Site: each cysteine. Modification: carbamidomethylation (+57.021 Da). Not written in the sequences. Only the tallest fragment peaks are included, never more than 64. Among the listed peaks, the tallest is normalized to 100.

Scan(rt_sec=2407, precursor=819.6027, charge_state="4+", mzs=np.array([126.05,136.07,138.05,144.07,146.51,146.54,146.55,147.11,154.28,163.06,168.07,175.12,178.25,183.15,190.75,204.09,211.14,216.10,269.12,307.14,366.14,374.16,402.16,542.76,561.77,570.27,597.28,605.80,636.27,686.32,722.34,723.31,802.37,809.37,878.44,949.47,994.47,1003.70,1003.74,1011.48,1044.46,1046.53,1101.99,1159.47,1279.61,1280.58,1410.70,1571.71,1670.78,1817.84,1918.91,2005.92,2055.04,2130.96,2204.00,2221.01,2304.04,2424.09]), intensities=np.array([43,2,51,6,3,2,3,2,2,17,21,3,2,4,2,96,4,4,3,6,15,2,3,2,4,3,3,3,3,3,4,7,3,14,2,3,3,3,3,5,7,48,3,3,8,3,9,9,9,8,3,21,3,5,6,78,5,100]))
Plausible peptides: {"TN[Glycan:HexNAc2Hex4]STFVEALVDHAKEECDR": "fairly high"}
Error: -0.0 ppm
Backbone bonds with an ion: 9 of 18
Source protein: Prosaposin (PSAP, P26779)
Protein positions: 215-233
Measured neutral mass: 3274.382 Da
Annotated peaks:
m/z 138.05: oxonium HexNAc fragment
m/z 144.07: oxonium HexNAc fragment
m/z 168.07: oxonium HexNAc-2H2O
m/z 175.12: y1
m/z 204.09: oxonium HexNAc
m/z 216.10: b2
m/z 366.14: oxonium HexHexNAc
m/z 686.32: y11(2+)
m/z 994.47: y17-H2O(2+)
m/z 1044.46: y8
m/z 1159.47: y9
m/z 1571.71: y13
m/z 1670.78: y14
m/z 1817.84: y15
m/z 1918.91: y16
m/z 2005.92: y17
m/z 2221.01: Y0
m/z 2424.09: Y1

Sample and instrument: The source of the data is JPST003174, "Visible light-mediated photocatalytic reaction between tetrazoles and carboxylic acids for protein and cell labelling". The study develops a visible light-driven photocatalytic conversion of tetrazoles into nitrile imines that react with carboxylic acids in water, used to label carboxylic acid residues in proteins. Purified model proteins (bovine serum albumin, aldolase, chymotrypsinogen, glutathione S-transferase) and a control versus probe-treated sample were analysed by mass spectrometry to identify labelled sites. The protein sample was treated with trypsin for digestion. The fragments were produced by HCD.